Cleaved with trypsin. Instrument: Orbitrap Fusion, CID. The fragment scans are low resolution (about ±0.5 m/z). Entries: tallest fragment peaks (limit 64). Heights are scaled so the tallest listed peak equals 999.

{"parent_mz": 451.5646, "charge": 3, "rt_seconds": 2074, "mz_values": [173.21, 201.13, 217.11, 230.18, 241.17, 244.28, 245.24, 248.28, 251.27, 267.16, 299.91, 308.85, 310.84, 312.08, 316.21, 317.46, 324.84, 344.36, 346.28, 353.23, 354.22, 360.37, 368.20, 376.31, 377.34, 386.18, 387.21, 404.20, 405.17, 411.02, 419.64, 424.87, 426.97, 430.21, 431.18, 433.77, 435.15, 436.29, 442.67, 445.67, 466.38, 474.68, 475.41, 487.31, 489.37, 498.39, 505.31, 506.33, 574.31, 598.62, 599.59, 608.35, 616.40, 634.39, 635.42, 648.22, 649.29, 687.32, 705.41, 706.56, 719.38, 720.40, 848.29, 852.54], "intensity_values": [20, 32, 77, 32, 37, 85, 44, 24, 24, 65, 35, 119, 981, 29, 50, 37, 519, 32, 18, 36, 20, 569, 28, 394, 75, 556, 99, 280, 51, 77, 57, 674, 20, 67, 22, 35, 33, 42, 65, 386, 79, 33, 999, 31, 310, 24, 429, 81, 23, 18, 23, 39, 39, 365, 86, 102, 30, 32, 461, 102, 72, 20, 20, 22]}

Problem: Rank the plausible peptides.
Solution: HEHPFAEEK[+229.1629] (prob. 99%)

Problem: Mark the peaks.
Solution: y1 at 376.31, y2 at 505.31, y3 at 634.39, y4 at 705.41, y4^2 at 353.23, y5 at 852.54, y6^2 at 475.41, y8^2 at 608.35, b2 at 267.16, b3 at 404.20, b4^2 at 251.27, b5 at 648.22, b5^2 at 324.84, b6 at 719.38, b6^2 at 360.37, b7^2 at 424.87, b8^2 at 489.37, y2-H2O at 487.31, y3-H2O at 616.40, y3-H2O^2 at 308.85, b3-H2O at 386.18, prec-H2O^3 at 445.67, y1 13C at 377.34, b3-H2O 13C at 387.21, b3 13C at 405.17, y2 13C at 506.33, y3 13C at 635.42, b5 13C at 649.29, y4 13C at 706.56, b6 13C at 720.40

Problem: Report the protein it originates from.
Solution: EXPERA domain-containing protein (PAPYR_2956, A0ABQ8UNG2), residues 154 to 162.

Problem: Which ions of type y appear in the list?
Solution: y1, y2, y3, y4, y5, y6 and y8.